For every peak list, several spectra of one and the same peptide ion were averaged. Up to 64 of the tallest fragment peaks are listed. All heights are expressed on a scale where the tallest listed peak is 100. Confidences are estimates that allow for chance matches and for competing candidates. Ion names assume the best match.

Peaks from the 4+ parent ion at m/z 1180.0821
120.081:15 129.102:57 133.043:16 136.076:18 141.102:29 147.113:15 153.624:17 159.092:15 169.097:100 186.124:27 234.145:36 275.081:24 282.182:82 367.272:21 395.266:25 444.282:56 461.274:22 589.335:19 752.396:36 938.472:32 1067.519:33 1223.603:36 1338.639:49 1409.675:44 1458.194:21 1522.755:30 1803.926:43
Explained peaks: 147.113 y1, 234.145 y2, 461.274 y4, 589.335 y5, 752.396 y6, 938.472 y7, 1067.519 y8, 1223.603 y10, 1338.639 y11, 1409.675 y12, 1522.755 y13, 1803.926 y16, 129.102 y1-H2O, 141.102 int(PA-CO), 169.097 int(PA), 186.124 int(GK), 275.081 int(C(cam)N), 282.182 int(PAI), 395.266 int(PAIL), 120.081 imm F, 133.043 imm C(cam), 136.076 imm Y, 159.092 imm W
Rank 1: SKPPFPATSGAWGKPTC(cam)VN(deam)NVETLC(cam)NVPAILAN(deam)GVEWYQNISK [0.35] or SKPPFPATSGAWGKPTC(cam)VNN(deam)VETLC(cam)NVPAILAN(deam)GVEWYQNISK [0.30] or SKPPFPATSGAWGKPTC(cam)VNNVETLC(cam)N(deam)VPAILAN(deam)GVEWYQNISK [0.25]
Same sequence; the site is what is uncertain.
Source protein: NADH-quinone oxidoreductase subunit F (nuoF, P31979) | Position in protein: 199-241 | Protein's organism: Escherichia coli

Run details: Source species: Escherichia coli. The fragmentation method was HCD.